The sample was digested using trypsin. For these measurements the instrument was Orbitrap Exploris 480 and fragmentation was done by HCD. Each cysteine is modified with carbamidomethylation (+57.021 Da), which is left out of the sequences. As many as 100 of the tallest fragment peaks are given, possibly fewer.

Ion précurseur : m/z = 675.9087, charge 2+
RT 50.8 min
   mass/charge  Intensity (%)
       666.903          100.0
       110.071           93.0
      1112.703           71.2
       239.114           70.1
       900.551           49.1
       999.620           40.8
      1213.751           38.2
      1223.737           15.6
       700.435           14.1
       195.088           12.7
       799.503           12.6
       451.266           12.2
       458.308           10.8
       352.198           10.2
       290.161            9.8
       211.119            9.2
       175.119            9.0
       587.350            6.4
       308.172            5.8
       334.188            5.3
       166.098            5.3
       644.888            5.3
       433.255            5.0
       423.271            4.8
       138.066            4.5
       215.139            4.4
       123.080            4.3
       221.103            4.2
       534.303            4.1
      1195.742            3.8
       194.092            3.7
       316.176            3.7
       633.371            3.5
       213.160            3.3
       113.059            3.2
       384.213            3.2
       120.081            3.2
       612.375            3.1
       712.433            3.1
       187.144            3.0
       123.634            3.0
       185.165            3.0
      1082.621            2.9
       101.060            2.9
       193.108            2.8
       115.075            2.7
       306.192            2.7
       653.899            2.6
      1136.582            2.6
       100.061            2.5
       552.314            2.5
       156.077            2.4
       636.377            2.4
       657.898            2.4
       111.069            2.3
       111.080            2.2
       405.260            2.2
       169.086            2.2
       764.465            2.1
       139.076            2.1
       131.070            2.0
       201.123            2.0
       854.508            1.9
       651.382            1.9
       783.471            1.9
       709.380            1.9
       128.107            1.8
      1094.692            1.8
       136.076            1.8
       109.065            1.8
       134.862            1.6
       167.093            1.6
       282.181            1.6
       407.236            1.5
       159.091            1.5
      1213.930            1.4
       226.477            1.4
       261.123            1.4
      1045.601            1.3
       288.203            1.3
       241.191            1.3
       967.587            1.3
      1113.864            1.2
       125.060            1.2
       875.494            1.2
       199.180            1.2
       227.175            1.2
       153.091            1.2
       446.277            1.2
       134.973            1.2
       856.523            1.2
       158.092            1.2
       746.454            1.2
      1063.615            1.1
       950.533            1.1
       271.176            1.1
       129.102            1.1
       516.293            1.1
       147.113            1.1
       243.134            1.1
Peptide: HTLVTVLEGLLR - 99%
Theoretical neutral mass: 1349.8031 Da
Cleavages seen: 11 of 11
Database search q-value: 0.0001
Residues whose order the peaks leave open: none
Identified fragments:
110.07,Imm-H
158.09,y1-NH3
175.12,y1
185.17,internal-LV-CO
187.14,internal-TL-CO
199.18,internal-LL-CO
201.12,internal-VT
211.12,a2
213.16,internal-LV
215.14,internal-TL
221.10,b2-H2O
227.18,internal-LL
239.11,b2
243.13,internal-LE
271.18,y2-NH3
288.20,y2
334.19,b3-H2O
352.20,b3
423.27,a4
433.26,b4-H2O
451.27,b4
458.31,y4
534.30,b5-H2O
552.31,b5
587.35,y5
633.37,b6-H2O
651.38,b6
666.90,parent-H2O 2+
700.44,y6
746.45,b7-H2O
764.47,b7
799.50,y7
875.49,b8-H2O
900.55,y8
950.53,b9
999.62,y9
1045.60,b10-H2O
1063.62,b10
1094.69,y10-H2O
1112.70,y10
1195.74,y11-H2O
1213.75,y11